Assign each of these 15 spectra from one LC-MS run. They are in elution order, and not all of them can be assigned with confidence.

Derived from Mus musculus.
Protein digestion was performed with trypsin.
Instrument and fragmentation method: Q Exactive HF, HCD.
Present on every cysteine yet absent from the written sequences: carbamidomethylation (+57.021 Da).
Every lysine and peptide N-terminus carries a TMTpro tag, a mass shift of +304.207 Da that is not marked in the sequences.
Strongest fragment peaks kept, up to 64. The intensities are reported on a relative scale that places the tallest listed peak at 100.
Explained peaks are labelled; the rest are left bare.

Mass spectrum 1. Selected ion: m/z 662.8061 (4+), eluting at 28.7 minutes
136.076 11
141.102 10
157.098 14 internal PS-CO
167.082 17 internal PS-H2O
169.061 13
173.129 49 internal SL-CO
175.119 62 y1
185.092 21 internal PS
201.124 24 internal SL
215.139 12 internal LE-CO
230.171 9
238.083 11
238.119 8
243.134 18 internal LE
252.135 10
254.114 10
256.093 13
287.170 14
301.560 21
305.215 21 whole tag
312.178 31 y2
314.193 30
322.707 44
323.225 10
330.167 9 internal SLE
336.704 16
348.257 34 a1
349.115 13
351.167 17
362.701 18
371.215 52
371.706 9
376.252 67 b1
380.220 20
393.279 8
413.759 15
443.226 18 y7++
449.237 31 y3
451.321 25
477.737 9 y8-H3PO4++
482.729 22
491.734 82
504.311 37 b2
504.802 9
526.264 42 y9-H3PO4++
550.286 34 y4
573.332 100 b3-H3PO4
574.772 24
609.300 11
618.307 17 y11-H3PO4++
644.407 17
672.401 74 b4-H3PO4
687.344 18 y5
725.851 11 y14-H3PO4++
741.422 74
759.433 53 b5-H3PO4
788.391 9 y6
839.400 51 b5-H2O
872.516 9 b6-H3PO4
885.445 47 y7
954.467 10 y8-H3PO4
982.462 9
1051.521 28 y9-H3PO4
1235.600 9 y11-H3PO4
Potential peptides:
#1 AQS[+79.9663]VSLEGSAPSPS[+79.9663]PTHTHHR selected as M+1, 99%
Elemental formula: C99[13C]7H170N32[15N]2O41P2
Share of listed intensity explained: 60%
Protein: RAS guanyl-releasing protein 2 (Rasgrp2, Q9QUG9)
Measured neutral mass: 2647.195 Da (M+1 peak)
Order taken from the database: S3-S14

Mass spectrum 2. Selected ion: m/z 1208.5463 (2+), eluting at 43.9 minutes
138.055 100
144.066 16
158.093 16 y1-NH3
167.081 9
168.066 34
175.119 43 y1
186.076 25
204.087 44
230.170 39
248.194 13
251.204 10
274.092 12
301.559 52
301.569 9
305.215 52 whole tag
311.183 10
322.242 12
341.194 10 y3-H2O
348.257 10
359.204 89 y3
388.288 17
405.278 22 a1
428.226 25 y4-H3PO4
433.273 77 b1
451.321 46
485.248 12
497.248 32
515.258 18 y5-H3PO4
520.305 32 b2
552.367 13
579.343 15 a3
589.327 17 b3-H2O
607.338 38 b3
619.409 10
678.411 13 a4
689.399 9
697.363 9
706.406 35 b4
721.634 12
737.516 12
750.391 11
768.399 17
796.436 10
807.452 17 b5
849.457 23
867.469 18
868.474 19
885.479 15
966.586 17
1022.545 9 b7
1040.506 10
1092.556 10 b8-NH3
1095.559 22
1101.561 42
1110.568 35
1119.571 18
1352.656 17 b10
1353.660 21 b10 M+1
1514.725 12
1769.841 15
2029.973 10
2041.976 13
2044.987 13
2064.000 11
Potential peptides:
#1 QSSVTSQSQDVAS[+79.9663]LSS[+79.9663]PSR selected as M+1, 45%
#2 QSSVTSQS[+79.9663]QDVASLSS[+79.9663]PSR selected as M+1, 45%
These differ only in where the modification sits.
Protein: Calcium-transporting ATPase (Atp2b2, S4R1C4)
Measured neutral mass: 2415.078 Da (M+1 peak)

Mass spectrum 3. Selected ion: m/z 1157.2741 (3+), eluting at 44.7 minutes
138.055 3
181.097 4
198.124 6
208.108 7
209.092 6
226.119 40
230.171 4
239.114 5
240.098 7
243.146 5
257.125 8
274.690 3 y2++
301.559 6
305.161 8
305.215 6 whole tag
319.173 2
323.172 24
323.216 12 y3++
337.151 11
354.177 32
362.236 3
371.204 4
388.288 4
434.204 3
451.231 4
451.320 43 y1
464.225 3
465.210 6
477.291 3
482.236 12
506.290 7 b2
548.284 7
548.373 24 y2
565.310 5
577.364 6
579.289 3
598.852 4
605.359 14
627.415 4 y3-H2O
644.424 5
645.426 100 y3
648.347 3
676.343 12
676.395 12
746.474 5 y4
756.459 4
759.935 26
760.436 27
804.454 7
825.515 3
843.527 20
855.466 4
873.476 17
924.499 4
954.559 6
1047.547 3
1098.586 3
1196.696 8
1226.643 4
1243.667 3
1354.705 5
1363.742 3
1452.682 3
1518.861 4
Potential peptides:
#1 SNS[+79.9663]NKT[+79.9663]MDPSCLKWTPPK selected as M+2, 10%
#2 SNS[+79.9663]NKTMDPS[+79.9663]CLKWTPPK selected as M+2, 10%
#3 SNSNKT[+79.9663]MDPS[+79.9663]CLKWTPPK selected as M+2, 10%
These differ only in where the modification sits.
Measured neutral mass: 3468.800 Da (M+2 peak)

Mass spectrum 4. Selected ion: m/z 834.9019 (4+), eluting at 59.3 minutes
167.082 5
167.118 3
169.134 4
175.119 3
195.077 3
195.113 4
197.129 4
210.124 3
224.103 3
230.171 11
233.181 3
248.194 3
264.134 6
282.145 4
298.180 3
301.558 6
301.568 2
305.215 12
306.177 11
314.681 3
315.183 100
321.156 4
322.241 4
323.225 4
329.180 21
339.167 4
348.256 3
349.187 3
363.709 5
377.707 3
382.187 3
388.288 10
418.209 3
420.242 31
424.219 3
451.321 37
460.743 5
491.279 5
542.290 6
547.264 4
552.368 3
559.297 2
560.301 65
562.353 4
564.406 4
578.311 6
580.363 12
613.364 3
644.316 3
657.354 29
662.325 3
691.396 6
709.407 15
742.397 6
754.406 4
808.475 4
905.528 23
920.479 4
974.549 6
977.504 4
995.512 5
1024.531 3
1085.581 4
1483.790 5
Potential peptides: no peptide assigned
Measured neutral mass: 3335.578 Da

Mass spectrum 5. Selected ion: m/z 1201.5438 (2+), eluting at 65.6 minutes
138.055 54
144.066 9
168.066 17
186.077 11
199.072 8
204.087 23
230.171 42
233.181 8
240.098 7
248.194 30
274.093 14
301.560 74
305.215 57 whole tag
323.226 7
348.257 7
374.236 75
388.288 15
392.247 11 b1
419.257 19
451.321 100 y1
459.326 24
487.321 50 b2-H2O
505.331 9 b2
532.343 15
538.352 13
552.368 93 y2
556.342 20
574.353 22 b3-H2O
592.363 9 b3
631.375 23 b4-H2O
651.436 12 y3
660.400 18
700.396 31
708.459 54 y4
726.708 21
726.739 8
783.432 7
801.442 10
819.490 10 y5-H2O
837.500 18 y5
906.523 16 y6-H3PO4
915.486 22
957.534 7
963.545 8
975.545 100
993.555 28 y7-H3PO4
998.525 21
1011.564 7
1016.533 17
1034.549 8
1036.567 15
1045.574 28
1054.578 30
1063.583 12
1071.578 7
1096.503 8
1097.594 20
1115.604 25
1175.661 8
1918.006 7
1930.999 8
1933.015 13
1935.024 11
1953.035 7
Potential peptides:
#1 SLSGS[+79.9663]T[+79.9663]NTVSS[+79.9663]EGVTK, 25%
#2 SLSGS[+79.9663]TNT[+79.9663]VSS[+79.9663]EGVTK, 20%
#3 SLSGS[+79.9663]TNTVS[+79.9663]S[+79.9663]EGVTK, 10%
#4 SLS[+79.9663]GST[+79.9663]NTVSS[+79.9663]EGVTK, 5%
These differ only in where the modification sits.
Measured neutral mass: 2401.073 Da

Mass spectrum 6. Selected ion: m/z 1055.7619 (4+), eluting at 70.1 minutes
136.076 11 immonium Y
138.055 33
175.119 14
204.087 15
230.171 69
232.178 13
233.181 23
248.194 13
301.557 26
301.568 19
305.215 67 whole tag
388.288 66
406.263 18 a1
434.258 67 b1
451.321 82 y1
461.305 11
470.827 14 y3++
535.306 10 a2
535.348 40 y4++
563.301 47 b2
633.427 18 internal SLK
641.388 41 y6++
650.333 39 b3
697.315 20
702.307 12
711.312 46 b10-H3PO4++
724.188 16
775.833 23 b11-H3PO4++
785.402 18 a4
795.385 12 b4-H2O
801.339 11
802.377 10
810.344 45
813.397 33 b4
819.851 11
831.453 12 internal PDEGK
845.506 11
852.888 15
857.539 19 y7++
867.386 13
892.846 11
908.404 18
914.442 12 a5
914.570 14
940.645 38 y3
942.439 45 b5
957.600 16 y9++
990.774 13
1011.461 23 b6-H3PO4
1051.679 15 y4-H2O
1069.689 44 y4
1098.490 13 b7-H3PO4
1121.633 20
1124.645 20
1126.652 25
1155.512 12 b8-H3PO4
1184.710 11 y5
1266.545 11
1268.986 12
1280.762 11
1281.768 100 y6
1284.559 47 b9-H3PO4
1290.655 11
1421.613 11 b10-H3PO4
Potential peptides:
#1 EESYES[+79.9663]SGEHESLT[+79.9663]M[+15.9949]ESLKPDEGKK selected as M+1, 30%
#2 EESYES[+79.9663]SGEHES[+79.9663]LTM[+15.9949]ESLKPDEGKK selected as M+1, 25%
#3 EESYESS[+79.9663]GEHESLT[+79.9663]M[+15.9949]ESLKPDEGKK selected as M+1, 20%
#4 EESYESS[+79.9663]GEHES[+79.9663]LTM[+15.9949]ESLKPDEGKK selected as M+1, 15%
These differ only in where the modification sits.
Protein: Microtubule-associated protein 2 (Map2, P20357)
Measured neutral mass: 4219.018 Da (M+1 peak)

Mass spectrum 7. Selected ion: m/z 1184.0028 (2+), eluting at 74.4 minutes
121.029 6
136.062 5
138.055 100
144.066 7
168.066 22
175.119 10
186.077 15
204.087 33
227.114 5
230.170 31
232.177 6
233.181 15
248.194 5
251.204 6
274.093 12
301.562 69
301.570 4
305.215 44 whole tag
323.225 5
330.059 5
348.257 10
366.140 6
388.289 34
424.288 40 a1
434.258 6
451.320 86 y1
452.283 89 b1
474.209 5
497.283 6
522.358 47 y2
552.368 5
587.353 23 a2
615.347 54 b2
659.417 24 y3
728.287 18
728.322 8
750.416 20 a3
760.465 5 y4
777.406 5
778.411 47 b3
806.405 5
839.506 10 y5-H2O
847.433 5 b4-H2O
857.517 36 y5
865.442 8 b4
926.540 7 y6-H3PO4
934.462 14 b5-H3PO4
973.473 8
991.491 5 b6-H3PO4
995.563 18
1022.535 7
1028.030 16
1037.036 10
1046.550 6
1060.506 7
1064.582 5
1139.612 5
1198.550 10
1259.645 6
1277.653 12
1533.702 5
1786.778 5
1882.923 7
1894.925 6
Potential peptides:
#1 FYYSS[+79.9663]GSS[+79.9663]S[+79.9663]PTHAK, 50%
#2 FYYSS[+79.9663]GS[+79.9663]SS[+79.9663]PTHAK, 30%
#3 FYYSSGS[+79.9663]S[+79.9663]S[+79.9663]PTHAK, 15%
These differ only in where the modification sits.
Protein: Claudin-11 (Cldn11, Q60771)
Measured neutral mass: 2365.991 Da

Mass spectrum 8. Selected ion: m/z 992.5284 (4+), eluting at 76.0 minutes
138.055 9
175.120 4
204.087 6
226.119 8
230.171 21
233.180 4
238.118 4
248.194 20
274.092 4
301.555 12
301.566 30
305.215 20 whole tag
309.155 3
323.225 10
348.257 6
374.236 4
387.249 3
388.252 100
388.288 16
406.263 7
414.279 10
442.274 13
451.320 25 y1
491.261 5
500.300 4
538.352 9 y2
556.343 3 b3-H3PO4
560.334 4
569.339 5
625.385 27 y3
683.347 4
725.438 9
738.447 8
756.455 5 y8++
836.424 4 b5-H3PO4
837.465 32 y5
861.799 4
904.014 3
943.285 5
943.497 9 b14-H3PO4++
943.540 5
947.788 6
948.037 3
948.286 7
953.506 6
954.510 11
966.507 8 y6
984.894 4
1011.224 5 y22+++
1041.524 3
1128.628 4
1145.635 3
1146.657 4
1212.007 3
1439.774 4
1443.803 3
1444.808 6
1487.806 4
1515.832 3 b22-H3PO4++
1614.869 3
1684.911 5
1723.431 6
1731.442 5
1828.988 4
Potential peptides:
#1 T[+79.9663]PALS[+79.9663]PQRPLTTQQPQSGTLKEPDSSK selected as M+2, 30%
#2 T[+79.9663]PALSPQRPLT[+79.9663]TQQPQSGTLKEPDSSK selected as M+2, 20%
#3 T[+79.9663]PALSPQRPLTT[+79.9663]QQPQSGTLKEPDSSK selected as M+2, 20%
#4 TPALS[+79.9663]PQRPLT[+79.9663]TQQPQSGTLKEPDSSK selected as M+2, 5%
These differ only in where the modification sits.
Measured neutral mass: 3966.084 Da (M+2 peak)

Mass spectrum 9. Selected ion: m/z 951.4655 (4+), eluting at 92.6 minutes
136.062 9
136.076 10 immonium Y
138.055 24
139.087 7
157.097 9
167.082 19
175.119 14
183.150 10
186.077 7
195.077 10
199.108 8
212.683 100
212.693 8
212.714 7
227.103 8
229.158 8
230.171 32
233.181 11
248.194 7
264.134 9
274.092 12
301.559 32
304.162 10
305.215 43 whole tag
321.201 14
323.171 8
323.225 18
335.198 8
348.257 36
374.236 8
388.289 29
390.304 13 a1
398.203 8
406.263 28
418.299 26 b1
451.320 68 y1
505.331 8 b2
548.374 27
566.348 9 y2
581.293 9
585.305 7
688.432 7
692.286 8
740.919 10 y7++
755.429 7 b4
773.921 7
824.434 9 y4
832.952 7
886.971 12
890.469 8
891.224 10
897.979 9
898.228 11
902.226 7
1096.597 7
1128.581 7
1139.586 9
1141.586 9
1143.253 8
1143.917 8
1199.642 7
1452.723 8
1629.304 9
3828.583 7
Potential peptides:
#1 LSYST[+79.9663]S[+79.9663]QEFSSREELLSHKEEDK selected as M+1, 15%
#2 LSYSTS[+79.9663]QEFS[+79.9663]SREELLSHKEEDK selected as M+1, 15%
#3 LSYSTS[+79.9663]QEFSS[+79.9663]REELLSHKEEDK selected as M+1, 15%
#4 LSYST[+79.9663]SQEFS[+79.9663]SREELLSHKEEDK selected as M+1, 10%
These differ only in where the modification sits.
Measured neutral mass: 3801.833 Da (M+1 peak)

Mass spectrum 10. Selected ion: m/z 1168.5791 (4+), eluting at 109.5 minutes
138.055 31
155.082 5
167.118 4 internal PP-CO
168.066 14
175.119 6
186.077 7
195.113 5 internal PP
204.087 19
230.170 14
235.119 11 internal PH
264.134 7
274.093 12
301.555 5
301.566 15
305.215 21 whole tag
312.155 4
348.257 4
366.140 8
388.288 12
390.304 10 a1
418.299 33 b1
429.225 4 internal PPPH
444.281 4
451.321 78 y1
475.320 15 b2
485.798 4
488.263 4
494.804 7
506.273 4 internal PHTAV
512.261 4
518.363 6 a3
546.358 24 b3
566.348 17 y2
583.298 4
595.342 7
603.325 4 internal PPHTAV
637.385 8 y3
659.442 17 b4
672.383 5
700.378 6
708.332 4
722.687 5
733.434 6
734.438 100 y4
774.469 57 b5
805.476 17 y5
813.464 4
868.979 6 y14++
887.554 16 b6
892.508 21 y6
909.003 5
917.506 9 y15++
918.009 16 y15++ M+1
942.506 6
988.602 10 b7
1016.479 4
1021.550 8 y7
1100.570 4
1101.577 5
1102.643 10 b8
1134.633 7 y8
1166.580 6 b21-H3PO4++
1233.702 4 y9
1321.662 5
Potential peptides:
#1 IGALDLTNSSSSSS[+79.9663]PTTTTHSPAAS[+79.9663]PPPHTAVLESAPADK selected as M+2, 20%
#2 IGALDLTNSSSSSSPTTTTHS[+79.9663]PAAS[+79.9663]PPPHTAVLESAPADK selected as M+2, 15%
#3 IGALDLTNSSSSSS[+79.9663]PTTTTHS[+79.9663]PAASPPPHTAVLESAPADK selected as M+2, 5%
These differ only in where the modification sits.
Measured neutral mass: 4670.287 Da (M+2 peak)

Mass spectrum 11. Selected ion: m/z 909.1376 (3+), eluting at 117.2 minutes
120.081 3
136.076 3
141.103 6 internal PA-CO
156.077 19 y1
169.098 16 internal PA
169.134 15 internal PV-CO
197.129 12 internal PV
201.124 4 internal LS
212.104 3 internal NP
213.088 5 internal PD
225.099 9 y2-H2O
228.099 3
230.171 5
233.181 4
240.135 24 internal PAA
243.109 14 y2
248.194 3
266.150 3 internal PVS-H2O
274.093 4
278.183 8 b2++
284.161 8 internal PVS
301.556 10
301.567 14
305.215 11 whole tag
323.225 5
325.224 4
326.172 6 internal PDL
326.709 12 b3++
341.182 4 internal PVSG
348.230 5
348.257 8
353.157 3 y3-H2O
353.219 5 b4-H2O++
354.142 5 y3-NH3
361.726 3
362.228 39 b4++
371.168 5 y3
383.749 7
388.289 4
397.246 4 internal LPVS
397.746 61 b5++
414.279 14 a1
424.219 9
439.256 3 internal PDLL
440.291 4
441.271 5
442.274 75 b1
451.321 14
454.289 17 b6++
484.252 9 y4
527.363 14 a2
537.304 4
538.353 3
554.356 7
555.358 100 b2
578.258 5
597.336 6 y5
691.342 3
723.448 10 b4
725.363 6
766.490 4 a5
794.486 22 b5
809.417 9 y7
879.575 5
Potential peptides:
#1 HIPAALPVSGTLSS[+79.9663]SNPDLLQSH, 30%
#2 HIPAALPVSGTLS[+79.9663]SSNPDLLQSH, 25%
#3 HIPAALPVSGTLSSS[+79.9663]NPDLLQSH, 25%
#4 HIPAALPVSGT[+79.9663]LSSSNPDLLQSH, 10%
These differ only in where the modification sits.
Protein: Rap guanine nucleotide exchange factor 2 (Rapgef2, Q8CHG7)
Measured neutral mass: 2724.391 Da

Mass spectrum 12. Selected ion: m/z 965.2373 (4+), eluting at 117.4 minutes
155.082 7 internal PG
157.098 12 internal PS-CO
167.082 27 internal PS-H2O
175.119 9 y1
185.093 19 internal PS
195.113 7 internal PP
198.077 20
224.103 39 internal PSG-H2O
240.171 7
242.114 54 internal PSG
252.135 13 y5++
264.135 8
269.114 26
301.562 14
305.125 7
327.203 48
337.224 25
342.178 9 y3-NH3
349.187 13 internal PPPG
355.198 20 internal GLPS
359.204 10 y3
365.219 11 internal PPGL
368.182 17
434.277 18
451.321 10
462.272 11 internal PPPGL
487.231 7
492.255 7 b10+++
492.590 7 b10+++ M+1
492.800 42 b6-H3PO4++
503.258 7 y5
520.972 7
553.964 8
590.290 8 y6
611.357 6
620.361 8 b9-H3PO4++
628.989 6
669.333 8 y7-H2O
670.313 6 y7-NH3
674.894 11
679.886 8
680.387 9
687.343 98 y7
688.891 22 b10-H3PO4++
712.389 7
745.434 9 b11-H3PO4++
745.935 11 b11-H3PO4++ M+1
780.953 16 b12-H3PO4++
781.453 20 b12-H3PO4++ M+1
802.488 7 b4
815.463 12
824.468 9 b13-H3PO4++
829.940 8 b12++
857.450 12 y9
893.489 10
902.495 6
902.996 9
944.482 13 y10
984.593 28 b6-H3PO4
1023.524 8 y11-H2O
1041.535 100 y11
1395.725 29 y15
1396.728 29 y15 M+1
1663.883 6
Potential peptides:
#1 RLNNLS[+79.9663]PASHLASSS[+79.9663]PPPGLPSGLPSGLPSGSPSR selected as M+2, 75%
#2 RLNNLS[+79.9663]PASHLASS[+79.9663]SPPPGLPSGLPSGLPSGSPSR selected as M+2, 15%
These differ only in where the modification sits.
Protein: SRC kinase signaling inhibitor 1 (Srcin1, Q9QWI6)
Measured neutral mass: 3856.920 Da (M+2 peak)

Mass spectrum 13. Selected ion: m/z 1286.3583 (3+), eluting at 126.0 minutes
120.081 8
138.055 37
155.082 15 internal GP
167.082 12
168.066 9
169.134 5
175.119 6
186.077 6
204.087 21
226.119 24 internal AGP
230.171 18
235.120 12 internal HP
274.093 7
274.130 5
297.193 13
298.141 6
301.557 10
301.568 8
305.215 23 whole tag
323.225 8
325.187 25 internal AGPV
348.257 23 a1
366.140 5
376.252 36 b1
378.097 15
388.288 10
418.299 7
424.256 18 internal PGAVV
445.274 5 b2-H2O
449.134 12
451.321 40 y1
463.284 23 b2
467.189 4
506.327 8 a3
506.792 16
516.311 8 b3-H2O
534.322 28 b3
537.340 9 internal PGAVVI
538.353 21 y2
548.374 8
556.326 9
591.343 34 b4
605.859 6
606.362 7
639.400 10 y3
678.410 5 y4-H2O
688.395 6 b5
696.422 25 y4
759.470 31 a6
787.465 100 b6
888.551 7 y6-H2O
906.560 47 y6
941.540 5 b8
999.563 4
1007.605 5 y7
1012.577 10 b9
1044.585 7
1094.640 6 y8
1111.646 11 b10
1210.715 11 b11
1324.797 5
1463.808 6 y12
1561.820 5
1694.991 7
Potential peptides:
#1 ASAGPVPGAVVIAEGLHPSLPS[+79.9663]PTGNSTPLGTSK selected as M+2, 75%
#2 ASAGPVPGAVVIAEGLHPS[+79.9663]LPSPTGNSTPLGTSK selected as M+2, 20%
These differ only in where the modification sits.
Protein: TBC1 domain family member 10B (Tbc1d10b, Q8BHL3)
Measured neutral mass: 3856.053 Da (M+2 peak)

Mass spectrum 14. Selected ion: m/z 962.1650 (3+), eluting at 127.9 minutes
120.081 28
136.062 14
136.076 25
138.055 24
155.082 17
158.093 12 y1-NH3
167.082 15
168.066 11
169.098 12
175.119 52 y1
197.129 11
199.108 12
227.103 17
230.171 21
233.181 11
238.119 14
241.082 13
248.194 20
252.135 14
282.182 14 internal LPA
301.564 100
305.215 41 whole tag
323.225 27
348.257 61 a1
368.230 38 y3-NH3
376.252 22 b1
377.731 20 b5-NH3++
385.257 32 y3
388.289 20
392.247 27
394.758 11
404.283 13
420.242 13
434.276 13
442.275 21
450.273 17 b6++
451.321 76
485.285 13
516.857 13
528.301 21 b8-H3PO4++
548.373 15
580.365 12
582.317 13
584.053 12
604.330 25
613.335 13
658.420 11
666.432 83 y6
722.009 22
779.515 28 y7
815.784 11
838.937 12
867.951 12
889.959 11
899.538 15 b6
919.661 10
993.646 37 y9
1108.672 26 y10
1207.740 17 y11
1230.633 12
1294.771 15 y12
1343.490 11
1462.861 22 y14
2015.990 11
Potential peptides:
#1 ARPAAQSS[+79.9663]TS[+79.9663]PASVDTLLPALPLR selected as M+1, 50%
#2 ARPAAQS[+79.9663]STS[+79.9663]PASVDTLLPALPLR selected as M+1, 30%
#3 ARPAAQSS[+79.9663]T[+79.9663]SPASVDTLLPALPLR selected as M+1, 10%
These differ only in where the modification sits.
Protein: Centrosomal protein of 170 kDa protein B (Cep170b, Q80U49)
Measured neutral mass: 2883.473 Da (M+1 peak)

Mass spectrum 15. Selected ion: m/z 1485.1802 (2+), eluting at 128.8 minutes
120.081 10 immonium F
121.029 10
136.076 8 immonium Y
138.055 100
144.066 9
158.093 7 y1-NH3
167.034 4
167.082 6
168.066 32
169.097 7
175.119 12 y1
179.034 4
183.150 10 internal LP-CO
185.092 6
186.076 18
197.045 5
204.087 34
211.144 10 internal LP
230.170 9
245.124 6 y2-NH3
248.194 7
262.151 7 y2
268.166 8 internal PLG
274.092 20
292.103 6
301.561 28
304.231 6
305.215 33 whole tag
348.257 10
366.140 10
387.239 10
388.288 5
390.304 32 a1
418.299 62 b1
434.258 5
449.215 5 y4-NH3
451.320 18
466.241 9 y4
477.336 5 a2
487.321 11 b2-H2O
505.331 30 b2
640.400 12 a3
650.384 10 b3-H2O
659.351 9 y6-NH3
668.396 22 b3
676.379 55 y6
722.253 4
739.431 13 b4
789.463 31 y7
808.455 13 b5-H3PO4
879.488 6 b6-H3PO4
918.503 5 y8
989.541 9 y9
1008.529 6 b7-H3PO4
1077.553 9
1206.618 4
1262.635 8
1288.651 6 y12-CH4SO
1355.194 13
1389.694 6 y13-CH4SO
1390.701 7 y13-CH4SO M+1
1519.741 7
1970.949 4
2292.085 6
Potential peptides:
#1 LSYAS[+79.9663]AES[+79.9663]LETM[+15.9949]SEAELPLGFSR selected as M+1, 35%
#2 LSYAS[+79.9663]AESLET[+79.9663]M[+15.9949]SEAELPLGFSR selected as M+1, 25%
#3 LSYAS[+79.9663]AESLETM[+15.9949]S[+79.9663]EAELPLGFSR selected as M+1, 25%
These differ only in where the modification sits.
Protein: SRC kinase signaling inhibitor 1 (Srcin1, Q9QWI6)
Measured neutral mass: 2968.346 Da (M+1 peak)